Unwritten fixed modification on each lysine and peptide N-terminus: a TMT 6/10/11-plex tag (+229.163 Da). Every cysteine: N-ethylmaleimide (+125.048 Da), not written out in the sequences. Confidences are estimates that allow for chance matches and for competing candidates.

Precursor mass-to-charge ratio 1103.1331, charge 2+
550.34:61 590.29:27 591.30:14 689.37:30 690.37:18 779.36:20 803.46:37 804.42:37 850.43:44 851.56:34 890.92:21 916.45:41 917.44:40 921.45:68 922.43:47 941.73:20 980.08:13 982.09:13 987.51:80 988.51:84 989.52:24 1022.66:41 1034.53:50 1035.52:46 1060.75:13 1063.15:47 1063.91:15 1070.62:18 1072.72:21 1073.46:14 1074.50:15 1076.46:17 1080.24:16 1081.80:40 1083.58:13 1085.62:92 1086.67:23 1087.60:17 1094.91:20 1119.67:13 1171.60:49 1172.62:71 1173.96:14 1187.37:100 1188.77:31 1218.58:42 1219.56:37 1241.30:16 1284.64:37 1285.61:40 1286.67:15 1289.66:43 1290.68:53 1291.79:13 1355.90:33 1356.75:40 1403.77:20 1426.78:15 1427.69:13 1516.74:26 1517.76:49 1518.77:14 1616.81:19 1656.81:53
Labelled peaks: 550.34 is y3 | 590.29 is b4 | 591.30 is b4+i | 689.37 is b5 | 779.36 is y5 | 803.46 is b6 | 850.43 is y6 | 916.45 is b7 | 921.45 is y7 | 922.43 is y7+i | 987.51 is b8 | 1034.53 is y8 | 1083.58 is b9-NH3 | 1171.60 is b10 | 1218.58 is y10 | 1219.56 is y10+i | 1284.64 is b11 | 1289.66 is y11 | 1355.90 is b12 | 1426.78 is b13 | 1427.69 is b13+i | 1516.74 is y13
Sequences that fit:
1) STTAVNLALALAANDSSK (prob. 99%)
Calculated mass: 2204.2418 Da
Error: +4.5 ppm
Share of listed intensity explained: 39%
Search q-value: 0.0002
Species: Mus musculus

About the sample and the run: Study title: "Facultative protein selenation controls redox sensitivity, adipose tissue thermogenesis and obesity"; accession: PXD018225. Taxon: Mus musculus. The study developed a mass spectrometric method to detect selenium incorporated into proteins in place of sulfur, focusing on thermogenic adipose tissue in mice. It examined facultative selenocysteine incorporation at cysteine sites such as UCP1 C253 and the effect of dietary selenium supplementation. The protein sample was treated with trypsin for digestion. Spectra from LTQ Orbitrap Velos, fragmentation method CID. Low-resolution MS/MS; allow 0.5 m/z on fragment masses.